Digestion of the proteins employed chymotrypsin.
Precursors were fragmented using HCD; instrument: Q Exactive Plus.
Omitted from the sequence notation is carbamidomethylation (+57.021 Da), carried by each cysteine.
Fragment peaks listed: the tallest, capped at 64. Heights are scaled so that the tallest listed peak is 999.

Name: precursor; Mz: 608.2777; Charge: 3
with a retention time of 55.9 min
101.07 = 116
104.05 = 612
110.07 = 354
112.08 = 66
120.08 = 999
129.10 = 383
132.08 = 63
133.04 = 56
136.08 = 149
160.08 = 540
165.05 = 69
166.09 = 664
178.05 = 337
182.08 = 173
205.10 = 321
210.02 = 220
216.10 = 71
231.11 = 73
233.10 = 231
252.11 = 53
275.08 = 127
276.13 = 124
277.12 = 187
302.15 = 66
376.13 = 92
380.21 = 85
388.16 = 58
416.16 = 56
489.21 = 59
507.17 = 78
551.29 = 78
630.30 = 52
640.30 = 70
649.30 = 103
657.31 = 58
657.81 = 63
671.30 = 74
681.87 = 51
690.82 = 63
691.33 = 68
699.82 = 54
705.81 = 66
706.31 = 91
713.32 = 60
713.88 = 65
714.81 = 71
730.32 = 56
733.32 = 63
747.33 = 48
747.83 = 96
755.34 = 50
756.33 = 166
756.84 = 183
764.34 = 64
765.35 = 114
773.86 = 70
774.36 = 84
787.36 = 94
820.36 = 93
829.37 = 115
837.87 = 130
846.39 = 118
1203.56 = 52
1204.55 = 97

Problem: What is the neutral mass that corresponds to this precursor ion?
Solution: With 1.00728 as the proton mass, (m/z − 1.00728) × 3 = 1821.811 Da.

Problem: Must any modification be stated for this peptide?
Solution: None to report.

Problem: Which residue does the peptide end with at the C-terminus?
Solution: F, phenylalanine.

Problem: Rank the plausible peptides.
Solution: MTNCIKNDLNHSTQF (prob. 99%)

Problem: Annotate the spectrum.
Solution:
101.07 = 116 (imm(Q))
104.05 = 612 (imm(M))
110.07 = 354 (imm(H))
112.08 = 66 (unassigned)
120.08 = 999 (imm(F))
129.10 = 383 (unassigned)
132.08 = 63 (unassigned)
133.04 = 56 (imm(C(cam)))
136.08 = 149 (unassigned)
160.08 = 540 (unassigned)
165.05 = 69 (unassigned)
166.09 = 664 (y1)
178.05 = 337 (unassigned)
182.08 = 173 (unassigned)
205.10 = 321 (a2)
210.02 = 220 (unassigned)
216.10 = 71 (internal TN)
231.11 = 73 (unassigned)
233.10 = 231 (b2)
252.11 = 53 (internal NH)
275.08 = 127 (internal NC)
276.13 = 124 (y2-18)
277.12 = 187 (y2-17)
302.15 = 66 (unassigned)
376.13 = 92 (internal TNC)
380.21 = 85 (unassigned)
388.16 = 58 (internal NCI)
416.16 = 56 (unassigned)
489.21 = 59 (b8^2)
507.17 = 78 (b4)
551.29 = 78 (unassigned)
630.30 = 52 (unassigned)
640.30 = 70 (unassigned)
649.30 = 103 (unassigned)
657.31 = 58 (unassigned)
657.81 = 63 (unassigned)
671.30 = 74 (b11^2)
681.87 = 51 (unassigned)
690.82 = 63 (unassigned)
691.33 = 68 (unassigned)
699.82 = 54 (unassigned)
705.81 = 66 (b12-18^2)
706.31 = 91 (b12-17^2)
713.32 = 60 (unassigned)
713.88 = 65 (unassigned)
714.81 = 71 (b12^2)
730.32 = 56 (b6-18)
733.32 = 63 (y6)
747.33 = 48 (unassigned)
747.83 = 96 (unassigned)
755.34 = 50 (unassigned)
756.33 = 166 (b13-18^2)
756.84 = 183 (b13-17^2)
764.34 = 64 (unassigned)
765.35 = 114 (b13^2)
773.86 = 70 (unassigned)
774.36 = 84 (unassigned)
787.36 = 94 (y13-17^2)
820.36 = 93 (b14-18^2)
829.37 = 115 (b14^2)
837.87 = 130 (y14-17^2)
846.39 = 118 (y14^2)
1203.56 = 52 (y10)
1204.55 = 97 (b10)

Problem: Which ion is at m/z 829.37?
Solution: Identity of m/z 829.37: b14^2 - the first 14 residues (MTNCIKNDLNHSTQ), charge 2+.

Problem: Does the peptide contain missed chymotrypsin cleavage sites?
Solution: 1 missed, following L9.

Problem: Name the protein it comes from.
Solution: AP-1 complex subunit gamma-1 (AP1G1, O43747), residues 103 to 117.

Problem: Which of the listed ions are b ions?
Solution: b2, b4, b8, b10, b11, b12, b13 and b14.